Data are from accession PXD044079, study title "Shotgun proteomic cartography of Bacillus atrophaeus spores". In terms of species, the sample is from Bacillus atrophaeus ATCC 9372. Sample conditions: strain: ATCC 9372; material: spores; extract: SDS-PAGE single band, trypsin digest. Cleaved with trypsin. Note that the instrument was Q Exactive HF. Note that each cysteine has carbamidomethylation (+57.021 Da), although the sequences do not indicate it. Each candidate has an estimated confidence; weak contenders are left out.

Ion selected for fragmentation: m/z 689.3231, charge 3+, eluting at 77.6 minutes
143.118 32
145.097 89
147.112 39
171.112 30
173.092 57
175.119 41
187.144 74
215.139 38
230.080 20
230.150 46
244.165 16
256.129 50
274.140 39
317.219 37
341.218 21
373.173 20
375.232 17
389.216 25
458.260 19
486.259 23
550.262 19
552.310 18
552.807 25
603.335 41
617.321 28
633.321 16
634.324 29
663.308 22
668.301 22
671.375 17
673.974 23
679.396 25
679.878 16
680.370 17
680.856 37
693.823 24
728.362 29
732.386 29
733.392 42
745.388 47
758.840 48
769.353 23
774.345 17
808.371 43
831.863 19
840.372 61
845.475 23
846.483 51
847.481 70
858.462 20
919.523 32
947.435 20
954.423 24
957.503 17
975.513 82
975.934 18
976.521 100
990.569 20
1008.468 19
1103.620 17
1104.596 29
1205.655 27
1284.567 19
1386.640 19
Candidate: TATIYM(ox)TFENSKEWNSK
Reliability: likely
Also possible: TATIYMTFENSKEW(ox)NSK - unlikely
Protein's organism: Bacillus atrophaeus
Matched peaks for the leading candidate:
143.118 32 unassigned
145.097 89 a2
147.112 39 y1
171.112 30 unassigned
173.092 57 b2
175.119 41 unassigned
187.144 74 unassigned
215.139 38 unassigned
230.080 20 unassigned
230.150 46 unassigned
244.165 16 unassigned
256.129 50 b3-18
274.140 39 b3
317.219 37 unassigned
341.218 21 unassigned
373.173 20 unassigned
375.232 17 unassigned
389.216 25 unassigned
458.260 19 unassigned
486.259 23 unassigned
550.262 19 unassigned
552.310 18 unassigned
552.807 25 unassigned
603.335 41 unassigned
617.321 28 unassigned
633.321 16 b6-64
634.324 29 unassigned
663.308 22 y5
668.301 22 unassigned
671.375 17 unassigned
673.974 23 unassigned
679.396 25 unassigned
679.878 16 unassigned
680.370 17 unassigned
680.856 37 unassigned
693.823 24 unassigned
728.362 29 unassigned
732.386 29 unassigned
733.392 42 unassigned
745.388 47 unassigned
758.840 48 y12^2
769.353 23 unassigned
774.345 17 unassigned
808.371 43 y13-64^2
831.863 19 y13-17^2
840.372 61 y13^2
845.475 23 unassigned
846.483 51 unassigned
847.481 70 unassigned
858.462 20 unassigned
919.523 32 unassigned
947.435 20 y15^2
954.423 24 unassigned
957.503 17 unassigned
975.513 82 unassigned
975.934 18 unassigned
976.521 100 unassigned
990.569 20 unassigned
1008.468 19 unassigned
1103.620 17 unassigned
1104.596 29 unassigned
1205.655 27 unassigned
1284.567 19 unassigned
1386.640 19 unassigned